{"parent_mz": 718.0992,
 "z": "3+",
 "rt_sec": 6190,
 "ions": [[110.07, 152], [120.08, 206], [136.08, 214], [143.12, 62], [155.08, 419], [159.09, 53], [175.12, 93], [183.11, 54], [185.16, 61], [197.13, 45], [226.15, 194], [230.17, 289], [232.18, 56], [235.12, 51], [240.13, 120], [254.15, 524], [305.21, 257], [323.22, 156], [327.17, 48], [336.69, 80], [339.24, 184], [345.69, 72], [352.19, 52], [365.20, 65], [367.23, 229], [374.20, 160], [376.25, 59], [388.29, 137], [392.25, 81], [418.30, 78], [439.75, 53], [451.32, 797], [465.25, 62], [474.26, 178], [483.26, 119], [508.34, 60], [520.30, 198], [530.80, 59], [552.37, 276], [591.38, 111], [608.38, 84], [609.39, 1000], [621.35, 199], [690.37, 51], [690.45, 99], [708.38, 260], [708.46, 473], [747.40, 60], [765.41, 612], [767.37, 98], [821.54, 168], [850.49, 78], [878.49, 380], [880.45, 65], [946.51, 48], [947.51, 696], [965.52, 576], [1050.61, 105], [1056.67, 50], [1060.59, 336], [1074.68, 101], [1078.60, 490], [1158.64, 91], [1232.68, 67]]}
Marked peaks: y1 = 451.32 | y2 = 552.37 | y3 = 609.39 | y4 = 708.46 | y5 = 821.54 | y8 = 1074.68 | b1 = 392.25 | b2 = 520.30 | b3 = 621.35 | b4 = 708.38 | b5 = 765.41 | b6 = 878.49 | b7 = 965.52 | b8 = 1078.60 | b10 = 1232.68 | y3-H2O = 591.38 | y4-H2O = 690.45 | y8-H2O = 1056.67 | b4-H2O = 690.37 | b5-H2O = 747.40 | b7-H2O = 947.51 | b8-H2O = 1060.59 | b9-NH3 = 1158.64 | a6 = 850.49 | a8 = 1050.61 | int PG = 155.08 | int PGV = 254.15 | int LPGV = 367.23 | whole tag = 305.21
Candidate: (tmtpro)-SQTSGISLPGVLVGTK(tmtpro) (prob. 99%)
Mods: a TMTpro tag on the N-terminus and a TMTpro tag on K16
Precursor mass error: -0.1 ppm
Bond coverage: 14 of 15
Protein: Intraflagellar transport protein 27 homolog (Ift27, Q9D0P8)
Protein positions: 109-124
Residues whose order the peaks leave open: P9-G10

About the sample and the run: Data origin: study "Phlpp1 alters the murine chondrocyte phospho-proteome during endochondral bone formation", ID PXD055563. Taxonomy: Mus musculus. The sample: material: chondrocytes; extract: total protein (unenriched); fraction: 06. Proteolysis: trypsin. Instrument for these spectra: Orbitrap Fusion Lumos.